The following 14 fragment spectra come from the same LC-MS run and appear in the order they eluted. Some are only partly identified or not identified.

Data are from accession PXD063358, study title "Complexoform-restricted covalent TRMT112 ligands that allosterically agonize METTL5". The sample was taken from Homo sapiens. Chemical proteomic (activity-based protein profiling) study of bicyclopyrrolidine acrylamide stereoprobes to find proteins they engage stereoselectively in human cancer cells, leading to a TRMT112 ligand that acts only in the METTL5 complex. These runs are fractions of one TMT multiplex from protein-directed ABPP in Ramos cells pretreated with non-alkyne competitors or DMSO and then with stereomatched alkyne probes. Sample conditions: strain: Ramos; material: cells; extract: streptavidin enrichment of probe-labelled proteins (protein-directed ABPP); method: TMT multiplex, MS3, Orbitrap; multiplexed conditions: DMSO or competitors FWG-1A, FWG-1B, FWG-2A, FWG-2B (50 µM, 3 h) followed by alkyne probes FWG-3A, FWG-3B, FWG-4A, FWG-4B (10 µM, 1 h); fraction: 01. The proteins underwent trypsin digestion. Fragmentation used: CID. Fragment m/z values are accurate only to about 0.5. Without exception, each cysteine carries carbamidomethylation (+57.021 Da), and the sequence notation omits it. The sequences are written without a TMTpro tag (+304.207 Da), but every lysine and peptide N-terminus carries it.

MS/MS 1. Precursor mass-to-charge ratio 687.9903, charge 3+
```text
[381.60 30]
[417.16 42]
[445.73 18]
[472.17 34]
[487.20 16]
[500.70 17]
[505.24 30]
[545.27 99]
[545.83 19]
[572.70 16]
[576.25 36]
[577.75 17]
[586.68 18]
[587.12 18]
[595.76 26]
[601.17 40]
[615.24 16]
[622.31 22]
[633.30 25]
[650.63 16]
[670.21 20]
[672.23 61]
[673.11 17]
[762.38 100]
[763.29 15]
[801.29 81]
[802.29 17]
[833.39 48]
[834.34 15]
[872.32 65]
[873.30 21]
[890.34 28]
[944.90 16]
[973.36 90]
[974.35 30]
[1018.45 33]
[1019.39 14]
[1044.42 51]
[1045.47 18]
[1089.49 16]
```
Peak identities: [(445.73, "b7(2+)"), (472.17, "y3"), (487.20, "y8(2+) or b2-H2O"), (500.70, "b8-H2O(2+)"), (505.24, "b2"), (545.27, "b9(2+)"), (576.25, "b3"), (577.75, "y10-H2O(2+)"), (586.68, "y10(2+)"), (595.76, "b10(2+)"), (601.17, "y4"), (615.24, "y11(2+) or b4-H2O"), (622.31, "b11-H2O(2+)"), (633.30, "b4"), (650.63, "y12(2+)"), (672.23, "y5"), (673.11, "y5 isotope"), (762.38, "b5"), (763.29, "b5 isotope"), (801.29, "y6"), (802.29, "y6 isotope"), (833.39, "b6"), (834.34, "b6 isotope"), (872.32, "y7"), (873.30, "y7 isotope"), (890.34, "b7"), (944.90, "b16(2+)"), (973.36, "y8"), (974.35, "y8 isotope"), (1018.45, "b8"), (1019.39, "b8 isotope"), (1044.42, "y9"), (1045.47, "y9 isotope"), (1089.49, "b9")]
Match: AEAGEAGQATAEAECHR - very high, 99%

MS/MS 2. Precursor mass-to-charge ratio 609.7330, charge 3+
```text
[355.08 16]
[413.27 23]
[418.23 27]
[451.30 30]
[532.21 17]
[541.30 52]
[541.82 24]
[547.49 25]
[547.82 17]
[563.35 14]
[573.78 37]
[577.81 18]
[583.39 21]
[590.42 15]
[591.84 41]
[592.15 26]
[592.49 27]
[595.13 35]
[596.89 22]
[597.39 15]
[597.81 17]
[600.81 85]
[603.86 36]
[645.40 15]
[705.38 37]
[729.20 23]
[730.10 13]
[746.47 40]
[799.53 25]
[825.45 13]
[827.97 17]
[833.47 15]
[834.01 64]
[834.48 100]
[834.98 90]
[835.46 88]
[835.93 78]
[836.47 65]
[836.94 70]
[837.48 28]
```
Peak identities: [(413.27, "b5-H2O(2+)"), (418.23, "b1"), (451.30, "y1"), (532.21, "b2"), (541.30, "y4(2+)"), (591.84, "y5(2+)"), (603.86, "prec-H2O(3+)"), (645.40, "b3"), (705.38, "y7(2+)"), (746.47, "b4"), (825.45, "b5-H2O")]
Match: LNITPTKK - high, 95%

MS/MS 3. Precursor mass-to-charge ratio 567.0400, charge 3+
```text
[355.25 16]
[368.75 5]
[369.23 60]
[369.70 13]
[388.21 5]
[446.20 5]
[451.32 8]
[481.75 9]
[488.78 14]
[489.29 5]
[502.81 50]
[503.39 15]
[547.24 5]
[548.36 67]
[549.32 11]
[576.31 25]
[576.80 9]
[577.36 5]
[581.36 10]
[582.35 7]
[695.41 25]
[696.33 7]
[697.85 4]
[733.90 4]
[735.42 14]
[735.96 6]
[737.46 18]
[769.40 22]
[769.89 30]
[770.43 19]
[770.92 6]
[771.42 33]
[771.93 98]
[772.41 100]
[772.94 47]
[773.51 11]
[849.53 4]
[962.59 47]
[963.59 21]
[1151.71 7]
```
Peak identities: [(369.23, "b1(2+)"), (446.20, "b3(2+)"), (451.32, "y1"), (481.75, "y6(2+)"), (502.81, "b4(2+)"), (548.36, "y2"), (549.32, "y2 isotope"), (576.31, "b5(2+)"), (695.41, "y3"), (696.33, "y3 isotope"), (737.46, "b1"), (962.59, "y6"), (963.59, "y6 isotope"), (1151.71, "b5")]
Match: KPGIFPK - very high, 99%

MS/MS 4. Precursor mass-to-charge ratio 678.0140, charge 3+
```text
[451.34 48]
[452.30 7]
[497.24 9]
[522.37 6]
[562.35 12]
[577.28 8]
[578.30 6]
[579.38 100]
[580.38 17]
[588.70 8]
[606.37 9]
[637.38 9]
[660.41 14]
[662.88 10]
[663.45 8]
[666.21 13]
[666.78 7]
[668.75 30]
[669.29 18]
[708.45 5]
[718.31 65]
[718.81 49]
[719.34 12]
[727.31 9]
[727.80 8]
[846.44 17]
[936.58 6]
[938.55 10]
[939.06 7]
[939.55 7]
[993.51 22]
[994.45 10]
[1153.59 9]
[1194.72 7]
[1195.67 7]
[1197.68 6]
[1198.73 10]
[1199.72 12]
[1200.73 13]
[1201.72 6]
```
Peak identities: [(451.34, "y1"), (452.30, "y1 isotope"), (497.24, "b5(2+)"), (562.35, "y2-NH3"), (577.28, "b6(2+)"), (579.38, "y2"), (580.38, "y2 isotope"), (660.41, "y3-H2O"), (668.75, "b8-H2O(2+)"), (718.31, "b9-H2O(2+)"), (727.31, "b9(2+)"), (846.44, "b4"), (993.51, "b5"), (994.45, "b5 isotope"), (1153.59, "b6")]
Match: AFCYFCNSVQK - very high, 99%

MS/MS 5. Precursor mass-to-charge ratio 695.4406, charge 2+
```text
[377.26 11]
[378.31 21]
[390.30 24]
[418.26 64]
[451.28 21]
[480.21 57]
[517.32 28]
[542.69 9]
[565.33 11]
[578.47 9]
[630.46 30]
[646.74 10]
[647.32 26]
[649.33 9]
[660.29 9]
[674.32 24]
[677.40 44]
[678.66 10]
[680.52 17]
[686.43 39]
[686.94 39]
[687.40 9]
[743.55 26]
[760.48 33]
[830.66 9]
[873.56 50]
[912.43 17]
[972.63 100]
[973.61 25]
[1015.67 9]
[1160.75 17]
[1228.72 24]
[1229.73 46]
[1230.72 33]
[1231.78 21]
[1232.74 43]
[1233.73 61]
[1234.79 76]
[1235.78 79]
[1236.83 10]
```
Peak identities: [(390.30, "a1"), (418.26, "b1"), (517.32, "b2"), (630.46, "b3"), (647.32, "y6"), (686.94, "prec-H2O(2+)"), (743.55, "b4"), (760.48, "y7"), (830.66, "b5"), (873.56, "y8"), (972.63, "y9"), (973.61, "y9 isotope"), (1015.67, "b7")]
Match: IVLLSANSIR - very high, 99%

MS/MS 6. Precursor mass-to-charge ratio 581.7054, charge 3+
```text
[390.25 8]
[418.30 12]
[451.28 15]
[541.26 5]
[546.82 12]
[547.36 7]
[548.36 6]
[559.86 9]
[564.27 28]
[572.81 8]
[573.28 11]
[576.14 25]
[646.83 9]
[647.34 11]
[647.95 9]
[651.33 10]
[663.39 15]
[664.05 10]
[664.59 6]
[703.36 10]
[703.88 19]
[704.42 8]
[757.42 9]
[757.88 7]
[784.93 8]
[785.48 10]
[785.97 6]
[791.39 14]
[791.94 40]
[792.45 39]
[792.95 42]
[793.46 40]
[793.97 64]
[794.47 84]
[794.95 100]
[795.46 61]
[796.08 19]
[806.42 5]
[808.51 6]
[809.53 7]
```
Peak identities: [(390.25, "a1"), (418.30, "b1"), (451.28, "y3"), (546.82, "b4(2+)"), (564.27, "y4"), (647.34, "b6(2+)"), (651.33, "y5"), (663.39, "y8(2+)"), (703.88, "b7(2+)"), (785.48, "b8(2+)")]
Match: IKIESLLYR - high, 90%

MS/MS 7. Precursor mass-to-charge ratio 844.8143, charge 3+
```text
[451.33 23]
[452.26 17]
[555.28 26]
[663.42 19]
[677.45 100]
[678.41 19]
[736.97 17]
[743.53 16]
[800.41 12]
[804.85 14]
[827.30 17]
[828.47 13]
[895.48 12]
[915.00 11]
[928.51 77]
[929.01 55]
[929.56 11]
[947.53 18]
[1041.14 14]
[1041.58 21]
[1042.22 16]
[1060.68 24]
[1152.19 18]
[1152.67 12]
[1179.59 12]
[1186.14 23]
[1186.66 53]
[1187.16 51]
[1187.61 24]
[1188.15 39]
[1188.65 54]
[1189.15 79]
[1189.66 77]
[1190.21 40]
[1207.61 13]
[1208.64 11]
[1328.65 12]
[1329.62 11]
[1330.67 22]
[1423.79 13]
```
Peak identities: [(451.33, "y1"), (663.42, "y6(2+)"), (677.45, "y3"), (678.41, "y3 isotope"), (736.97, "y7(2+)"), (743.53, "b3"), (800.41, "b4"), (895.48, "y10(2+)"), (928.51, "b10(2+)"), (947.53, "b5"), (1041.14, "y12(2+)"), (1060.68, "b6"), (1189.66, "b7-H2O"), (1207.61, "b7"), (1208.64, "b7 isotope"), (1423.79, "b9")]
Match: FYQGFLFSEKPEK - very high, 99%

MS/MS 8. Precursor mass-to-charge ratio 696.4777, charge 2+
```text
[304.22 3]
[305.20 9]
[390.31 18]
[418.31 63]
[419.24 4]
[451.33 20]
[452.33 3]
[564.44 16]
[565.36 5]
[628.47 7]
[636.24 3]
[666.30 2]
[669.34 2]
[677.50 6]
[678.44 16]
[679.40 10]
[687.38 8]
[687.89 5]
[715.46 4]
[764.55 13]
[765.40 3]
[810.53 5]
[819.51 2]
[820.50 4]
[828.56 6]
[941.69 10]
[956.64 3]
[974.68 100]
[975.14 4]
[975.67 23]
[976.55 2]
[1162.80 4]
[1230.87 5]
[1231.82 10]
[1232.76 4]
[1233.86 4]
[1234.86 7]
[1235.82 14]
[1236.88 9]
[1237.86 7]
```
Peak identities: [(390.31, "a1"), (418.31, "b1"), (419.24, "b1 isotope"), (451.33, "y1"), (452.33, "y1 isotope"), (564.44, "y2"), (565.36, "y2 isotope"), (628.47, "b3"), (677.50, "y3"), (715.46, "b4"), (764.55, "y4"), (765.40, "y4 isotope"), (810.53, "b5-H2O"), (828.56, "b5"), (941.69, "b6"), (956.64, "y6-H2O"), (974.68, "y6")]
Match: LPLSLLK - high, 95%

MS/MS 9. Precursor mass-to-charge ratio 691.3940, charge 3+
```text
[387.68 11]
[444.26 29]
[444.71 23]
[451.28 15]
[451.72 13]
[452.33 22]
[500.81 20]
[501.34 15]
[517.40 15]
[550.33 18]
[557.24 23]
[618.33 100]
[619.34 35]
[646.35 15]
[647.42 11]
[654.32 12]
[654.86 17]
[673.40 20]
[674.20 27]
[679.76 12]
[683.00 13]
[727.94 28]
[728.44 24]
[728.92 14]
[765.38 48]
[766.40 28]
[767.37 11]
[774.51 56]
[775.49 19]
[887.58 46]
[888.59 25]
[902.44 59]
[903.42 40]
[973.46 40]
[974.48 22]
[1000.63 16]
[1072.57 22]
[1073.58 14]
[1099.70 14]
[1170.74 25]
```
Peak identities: [(451.72, "y7(2+)"), (517.40, "b2"), (550.33, "b7(2+)"), (557.24, "y14(3+)"), (618.33, "y5"), (619.34, "y5 isotope"), (646.35, "b3"), (654.86, "b9(2+)"), (727.94, "b10(2+)"), (765.38, "y6"), (766.40, "y6 isotope"), (774.51, "b4"), (775.49, "b4 isotope"), (887.58, "b5"), (888.59, "b5 isotope"), (902.44, "y7"), (903.42, "y7 isotope"), (973.46, "y8"), (974.48, "y8 isotope"), (1000.63, "b6"), (1072.57, "y9"), (1073.58, "y9 isotope"), (1099.70, "b7"), (1170.74, "b8")]
Match: VLEQLIVAHFPMQSR - very high, 99%

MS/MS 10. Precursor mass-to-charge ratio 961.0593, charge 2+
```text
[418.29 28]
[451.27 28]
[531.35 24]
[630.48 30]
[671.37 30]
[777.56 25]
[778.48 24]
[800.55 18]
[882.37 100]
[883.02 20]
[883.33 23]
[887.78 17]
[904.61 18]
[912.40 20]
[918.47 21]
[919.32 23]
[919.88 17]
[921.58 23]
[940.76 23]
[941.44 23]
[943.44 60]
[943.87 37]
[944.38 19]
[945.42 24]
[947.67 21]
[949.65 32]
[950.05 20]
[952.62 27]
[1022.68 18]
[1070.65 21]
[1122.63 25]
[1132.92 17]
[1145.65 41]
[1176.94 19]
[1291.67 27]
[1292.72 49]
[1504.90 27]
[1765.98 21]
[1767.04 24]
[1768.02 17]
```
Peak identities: [(418.29, "b1"), (451.27, "y1"), (531.35, "b2"), (630.48, "b3"), (671.37, "y3"), (777.56, "b4"), (800.55, "y4"), (1022.68, "b7"), (1291.67, "y9")]
Match: LLVFGGMVEYGK - very high, 99%

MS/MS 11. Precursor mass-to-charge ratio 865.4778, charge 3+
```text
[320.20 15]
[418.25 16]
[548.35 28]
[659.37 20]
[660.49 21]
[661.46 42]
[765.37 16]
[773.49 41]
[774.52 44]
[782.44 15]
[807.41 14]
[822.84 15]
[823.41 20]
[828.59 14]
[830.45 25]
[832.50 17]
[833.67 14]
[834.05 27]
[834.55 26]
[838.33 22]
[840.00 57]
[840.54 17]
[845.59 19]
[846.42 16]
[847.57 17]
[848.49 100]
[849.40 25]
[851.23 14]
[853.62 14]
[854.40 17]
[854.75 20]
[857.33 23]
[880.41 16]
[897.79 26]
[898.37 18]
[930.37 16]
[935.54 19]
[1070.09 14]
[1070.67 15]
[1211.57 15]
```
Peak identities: [(659.37, "b3"), (773.49, "b4"), (838.33, "b12(2+)")]
Match: QLLNPAQVFDLMNGGPHLGLR - low, 60%

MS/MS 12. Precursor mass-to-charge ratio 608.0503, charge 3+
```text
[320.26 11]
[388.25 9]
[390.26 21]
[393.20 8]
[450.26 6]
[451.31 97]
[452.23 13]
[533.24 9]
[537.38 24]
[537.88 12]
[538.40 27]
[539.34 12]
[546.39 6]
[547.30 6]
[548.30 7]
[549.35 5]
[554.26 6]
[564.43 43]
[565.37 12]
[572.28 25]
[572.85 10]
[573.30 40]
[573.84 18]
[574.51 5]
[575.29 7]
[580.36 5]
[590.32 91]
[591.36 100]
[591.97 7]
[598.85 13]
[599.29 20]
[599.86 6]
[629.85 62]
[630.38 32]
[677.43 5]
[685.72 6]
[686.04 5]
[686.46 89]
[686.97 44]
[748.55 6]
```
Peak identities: [(451.31, "y1"), (452.23, "y1 isotope"), (533.24, "b2"), (537.88, "b7(2+)"), (546.39, "y2-H2O"), (564.43, "y2"), (565.37, "y2 isotope"), (573.30, "b8(2+)"), (629.85, "b9(2+)"), (686.46, "b10(2+)"), (748.55, "y4")]
Match: DIMTPLVALLK - high, 90%

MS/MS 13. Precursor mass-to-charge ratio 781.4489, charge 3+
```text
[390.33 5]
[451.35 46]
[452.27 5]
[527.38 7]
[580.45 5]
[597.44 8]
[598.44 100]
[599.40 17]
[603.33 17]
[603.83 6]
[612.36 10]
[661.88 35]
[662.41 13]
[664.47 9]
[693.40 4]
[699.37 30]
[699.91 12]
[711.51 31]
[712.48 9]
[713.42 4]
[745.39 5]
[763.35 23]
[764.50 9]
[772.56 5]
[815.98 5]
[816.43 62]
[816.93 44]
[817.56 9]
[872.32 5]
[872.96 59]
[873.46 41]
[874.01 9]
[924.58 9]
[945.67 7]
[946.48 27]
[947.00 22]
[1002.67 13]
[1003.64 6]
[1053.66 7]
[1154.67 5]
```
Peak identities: [(451.35, "y1"), (527.38, "b6(2+)"), (580.45, "y2-H2O"), (598.44, "y2"), (599.40, "y2 isotope"), (612.36, "b8-H2O(2+)"), (661.88, "b9-H2O(2+)"), (664.47, "b3"), (699.37, "b10(2+)"), (711.51, "y3"), (712.48, "y3 isotope"), (816.43, "b12(2+)"), (872.96, "b13(2+)"), (924.58, "b5"), (945.67, "y5"), (947.00, "b14(2+)"), (1002.67, "y6"), (1003.64, "y6 isotope"), (1053.66, "b6"), (1154.67, "b7")]
Match: M(+15.99)LVLFETSVGYAIFK - very high, 99%

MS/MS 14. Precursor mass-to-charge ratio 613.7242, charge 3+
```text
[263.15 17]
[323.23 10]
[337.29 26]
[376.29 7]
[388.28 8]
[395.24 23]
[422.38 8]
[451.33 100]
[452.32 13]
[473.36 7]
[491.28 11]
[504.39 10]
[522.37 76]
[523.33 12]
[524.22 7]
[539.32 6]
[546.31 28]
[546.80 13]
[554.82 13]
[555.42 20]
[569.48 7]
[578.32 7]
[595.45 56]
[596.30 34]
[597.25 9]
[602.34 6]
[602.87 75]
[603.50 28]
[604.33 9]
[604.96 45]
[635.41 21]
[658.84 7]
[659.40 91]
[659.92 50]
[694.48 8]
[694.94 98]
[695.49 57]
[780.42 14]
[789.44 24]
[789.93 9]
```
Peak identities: [(422.38, "y5-H2O(2+)"), (451.33, "y1"), (504.39, "y2-H2O"), (522.37, "y2"), (523.33, "y2 isotope"), (546.31, "b7(2+)"), (602.87, "b8(2+)"), (635.41, "y3"), (659.40, "b9(2+)"), (694.48, "y10(2+)")]
Match: FLNGLEILLAK - high, 90%